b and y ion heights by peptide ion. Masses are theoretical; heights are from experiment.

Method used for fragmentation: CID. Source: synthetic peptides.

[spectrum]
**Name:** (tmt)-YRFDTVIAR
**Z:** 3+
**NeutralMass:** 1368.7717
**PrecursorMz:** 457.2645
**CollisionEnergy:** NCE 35
Product m/z, Relative, Annotation
175.12, 50, y1
229.66, 20, y4(2+)
246.16, 20, y2
275.17, 50, b2(2+)
348.71, 10, b3(2+)
359.24, 100, y3
393.23, 20, b1
406.22, 1000, b4(2+)
506.28, 80, b6(2+)
549.33, 50, b2
559.36, 380, y5
562.82, 110, b7(2+)
598.34, 160, b8(2+)
674.38, 20, y6
821.45, 10, y7

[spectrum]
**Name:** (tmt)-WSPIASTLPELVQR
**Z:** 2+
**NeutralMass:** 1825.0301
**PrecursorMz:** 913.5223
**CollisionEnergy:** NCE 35
Product m/z, Relative, Annotation
303.18, 10, y2
402.25, 20, y3
416.25, 320, b1
478.28, 10, y8(2+)
503.28, 430, b2
515.33, 230, y4
600.33, 20, b3
644.37, 10, y5
713.42, 200, b4
741.43, 410, y6
784.46, 190, b5
854.51, 110, y7
871.49, 100, b6
955.56, 140, y8
972.54, 140, b7
1042.59, 260, y9
1085.62, 330, b8
1113.63, 280, y10
1226.71, 60, y11
1311.71, 170, b10
1323.76, 1000, y12
1410.80, 610, y13
1424.80, 50, b11
1523.87, 60, b12
1651.93, 80, b13

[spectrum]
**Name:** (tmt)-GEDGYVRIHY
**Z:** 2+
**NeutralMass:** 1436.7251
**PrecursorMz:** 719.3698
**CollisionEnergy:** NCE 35
Product m/z, Relative, Annotation
287.19, 20, b1
319.14, 40, y2
416.23, 70, b2
432.22, 20, y3
503.76, 140, b7(2+)
531.26, 650, b3
560.30, 40, b8(2+)
588.33, 40, y4
628.83, 1000, b9(2+)
687.39, 140, y5
751.35, 60, b5
850.46, 60, y6
907.48, 640, y7
1006.52, 40, b7
1022.51, 70, y8
1119.60, 20, b8
1151.55, 10, y9

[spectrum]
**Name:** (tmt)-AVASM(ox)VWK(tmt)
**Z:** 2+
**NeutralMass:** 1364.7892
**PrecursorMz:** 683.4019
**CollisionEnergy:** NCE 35
Product m/z, Relative, Annotation
301.21, 930, b1
376.28, 960, y1
400.28, 1000, b2
404.73, 20, y4(2+)
448.25, 20, y5(2+)
471.31, 730, b3
483.77, 40, y6(2+)
558.34, 530, b4
562.36, 990, y2
661.42, 710, y3
705.38, 290, b5
804.45, 590, b6
808.46, 270, y4
895.49, 570, y5
966.53, 860, y6
990.53, 500, b7
1065.60, 520, y7

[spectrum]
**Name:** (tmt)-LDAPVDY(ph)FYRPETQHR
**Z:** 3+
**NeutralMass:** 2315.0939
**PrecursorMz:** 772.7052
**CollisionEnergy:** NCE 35
Product m/z, Relative, Annotation
312.18, 50, y2
343.25, 90, b1
384.19, 10, y6(2+)
440.24, 40, y3
458.28, 740, b2
462.24, 60, y7(2+)
529.32, 190, b3
541.28, 330, y4
543.78, 80, y8(2+)
617.31, 80, y9(2+)
626.37, 40, b4
670.33, 20, y5
725.44, 220, b5
738.82, 1000, y10(2+)
767.38, 140, y6
775.37, 30, b10(2+)
796.34, 40, y11(2+)
823.89, 40, b11(2+)
840.47, 740, b6
845.87, 90, y12(2+)
888.42, 360, b12(2+)
894.40, 250, y13(2+)
923.48, 20, y7
929.92, 890, y14(2+)
938.94, 90, b13(2+)
987.43, 150, y15(2+)
1002.97, 150, b14(2+)
1071.50, 420, b15(2+)
1083.50, 60, b7
1230.56, 60, b8
1393.63, 30, b9
1476.64, 10, y10
1549.73, 10, b10

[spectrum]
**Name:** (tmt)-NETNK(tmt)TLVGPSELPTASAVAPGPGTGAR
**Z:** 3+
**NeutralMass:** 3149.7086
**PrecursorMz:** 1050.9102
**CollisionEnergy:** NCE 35
Product m/z, Relative, Annotation
344.21, 20, b1
392.21, 10, y9(2+)
473.26, 30, b2
523.31, 30, b5(2+)
556.30, 10, y13(2+)
558.30, 30, y6
574.30, 80, b3
615.32, 30, y7
630.37, 210, b7(2+)
655.35, 10, y15(2+)
679.91, 580, b8(2+)
688.35, 20, b4
708.42, 210, b9(2+)
711.89, 10, y16(2+)
712.37, 590, y8
756.94, 10, b10(2+)
783.41, 360, y9
800.46, 50, b11(2+)
864.98, 960, b12(2+)
868.45, 20, y19(2+)
882.48, 180, y10
896.96, 40, y20(2+)
921.52, 970, b13(2+)
946.50, 20, y21(2+)
953.52, 110, y11
970.05, 40, b14(2+)
1003.04, 10, y22(2+)
1020.57, 100, b15(2+)
1040.55, 130, y12
1056.09, 50, b16(2+)
1099.61, 120, b17(2+)
1111.59, 90, y13
1135.13, 190, b18(2+)
1146.65, 40, b6
1184.66, 440, b19(2+)
1212.63, 70, y14
1220.18, 580, b20(2+)
1232.19, 20, y24(2+)
1259.74, 110, b7
1289.21, 20, y25(2+)
1297.22, 20, b22(2+)
1309.69, 1000, y15
1339.74, 70, y26(2+)
1358.80, 230, b8
1404.26, 30, y27(2+)
1415.83, 90, b9
1422.77, 130, y16
1424.78, 30, b25(2+)
1488.81, 20, b27(2+)
1551.81, 20, y17
1638.84, 10, y18
1728.95, 30, b12
1735.90, 50, y19
1792.92, 130, y20
1842.04, 70, b13
1891.99, 30, y21

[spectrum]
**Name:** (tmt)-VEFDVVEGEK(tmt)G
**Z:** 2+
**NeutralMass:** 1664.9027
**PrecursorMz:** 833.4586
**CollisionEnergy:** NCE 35
Product m/z, Relative, Annotation
329.24, 120, b1
433.30, 200, y2
458.28, 260, b2
531.29, 20, y8(2+)
562.34, 50, y3
605.35, 90, b3
619.36, 440, y4
720.38, 1000, b4
748.40, 260, y5
795.94, 520, b10(2+)
819.45, 200, b5
847.47, 220, y6
918.51, 220, b6
946.54, 640, y7
1047.56, 330, b7
1061.57, 160, y8
1104.58, 50, b8
1208.64, 220, y9
1233.62, 150, b9
1337.68, 250, y10

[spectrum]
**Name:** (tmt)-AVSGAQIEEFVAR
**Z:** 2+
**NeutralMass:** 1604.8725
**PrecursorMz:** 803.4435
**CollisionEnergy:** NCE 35
Product m/z, Relative, Annotation
301.21, 380, b1
345.22, 20, y3
375.69, 20, y6(2+)
400.28, 350, b2
487.31, 170, b3
492.29, 430, y4
544.33, 180, b4
603.81, 10, y11(2+)
615.37, 240, b5
621.34, 570, y5
743.42, 710, b6
750.38, 200, y6
856.51, 380, b7
863.46, 200, y7
985.55, 580, b8
991.52, 160, y8
1062.56, 150, y9
1114.59, 570, b9
1119.58, 470, y10
1206.61, 1000, y11
1261.66, 190, b10
1305.68, 580, y12
1360.73, 150, b11
1431.77, 190, b12

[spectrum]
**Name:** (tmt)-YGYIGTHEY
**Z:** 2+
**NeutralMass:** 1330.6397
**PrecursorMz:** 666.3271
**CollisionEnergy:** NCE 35
Product m/z, Relative, Annotation
393.23, 10, b1
448.18, 90, y3
511.27, 350, b7(2+)
549.23, 10, y4
575.79, 1000, b8(2+)
606.25, 50, y5
613.32, 60, b3
719.34, 20, y6
726.40, 90, b4
783.42, 60, b5
884.47, 270, b6
939.42, 10, y8
1021.53, 80, b7

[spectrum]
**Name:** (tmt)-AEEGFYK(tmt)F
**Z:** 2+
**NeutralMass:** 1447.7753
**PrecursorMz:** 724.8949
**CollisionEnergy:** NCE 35
Product m/z, Relative, Annotation
301.21, 150, b1
417.24, 30, y4(2+)
430.25, 330, b2
445.75, 30, y5(2+)
510.27, 20, y6(2+)
523.34, 210, y2
559.29, 760, b3
574.79, 30, y7(2+)
616.31, 150, b4
642.36, 1000, b7(2+)
686.41, 250, y3
763.38, 180, b5
833.48, 110, y4
890.50, 520, y5
926.45, 140, b6
1019.54, 340, y6
1148.58, 190, y7

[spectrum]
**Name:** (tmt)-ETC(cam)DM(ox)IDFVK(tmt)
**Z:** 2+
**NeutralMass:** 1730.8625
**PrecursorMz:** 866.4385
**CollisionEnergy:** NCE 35
Product m/z, Relative, Annotation
359.21, 100, b1
376.28, 360, y1
460.26, 50, b2
475.34, 60, y2
620.29, 50, b3
622.41, 1000, y3
636.81, 10, y8(2+)
687.34, 20, y9(2+)
735.32, 770, b4
737.44, 160, y4
850.52, 90, y5
882.35, 30, b5
995.44, 60, b6
997.56, 300, y6
1110.46, 480, b7
1112.59, 40, y7
1257.53, 50, b8
1272.62, 40, y8
1356.60, 190, b9
1373.66, 90, y9

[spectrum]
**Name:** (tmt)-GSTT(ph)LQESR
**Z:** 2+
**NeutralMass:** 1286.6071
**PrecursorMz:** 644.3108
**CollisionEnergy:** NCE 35
Product m/z, Relative, Annotation
262.15, 560, y2
287.19, 30, b1
374.22, 50, b2
391.19, 220, y3
457.70, 30, y7(2+)
475.27, 50, b3
501.22, 30, y8(2+)
519.25, 290, y4
632.34, 1000, y5
656.29, 40, b4
769.37, 30, b5
813.35, 10, y6
897.43, 210, b6
914.40, 10, y7
1001.43, 20, y8
1026.47, 390, b7
1113.50, 20, b8

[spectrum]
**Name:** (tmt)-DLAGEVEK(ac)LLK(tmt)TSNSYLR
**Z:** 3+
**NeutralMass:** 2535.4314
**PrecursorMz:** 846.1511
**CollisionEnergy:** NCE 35
Product m/z, Relative, Annotation
288.20, 30, y2
345.20, 340, b1
451.27, 50, y3
458.28, 220, b2
529.32, 280, b3
538.30, 120, y4
557.30, 40, b8(2+)
586.34, 150, b4
599.34, 140, y8(2+)
613.85, 50, b9(2+)
652.34, 110, y5
655.89, 230, y9(2+)
670.39, 20, b10(2+)
712.43, 230, y10(2+)
715.38, 590, b5
739.37, 290, y6
797.48, 820, y11(2+)
814.45, 390, b6
840.42, 60, y7
849.02, 150, b11(2+)
862.00, 150, y12(2+)
899.54, 210, b12(2+)
911.54, 450, y13(2+)
943.49, 610, b7
976.06, 110, y14(2+)
1000.08, 360, b14(2+)
1004.57, 350, y15(2+)
1040.09, 680, y16(2+)
1043.59, 260, b15(2+)
1096.63, 1000, y17(2+)
1113.60, 340, b8
1125.13, 120, b16(2+)
1181.67, 910, b17(2+)
1197.68, 350, y8
1226.68, 240, b9
1310.76, 240, y9
1339.77, 140, b10
1423.85, 100, y10
1593.95, 40, y11
1697.02, 10, b11
1723.00, 20, y12

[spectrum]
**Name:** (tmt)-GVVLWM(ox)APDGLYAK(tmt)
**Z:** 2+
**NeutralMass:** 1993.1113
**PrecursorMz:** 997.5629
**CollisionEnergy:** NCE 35
Product m/z, Relative, Annotation
376.28, 149, y1
386.26, 170, b2
447.31, 128, y2
485.33, 340, b3
598.41, 426, b4
610.38, 170, y3
723.46, 21, y4
780.48, 1000, y5
784.49, 383, b5
895.51, 43, y6
931.53, 277, b6
992.56, 43, y7
1002.56, 43, b7
1063.60, 319, y8
1210.63, 192, y9
1214.64, 340, b9
1384.75, 64, b11
1396.71, 192, y10
1509.80, 128, y11
1547.81, 43, b12
1608.87, 64, y12
1618.85, 64, b13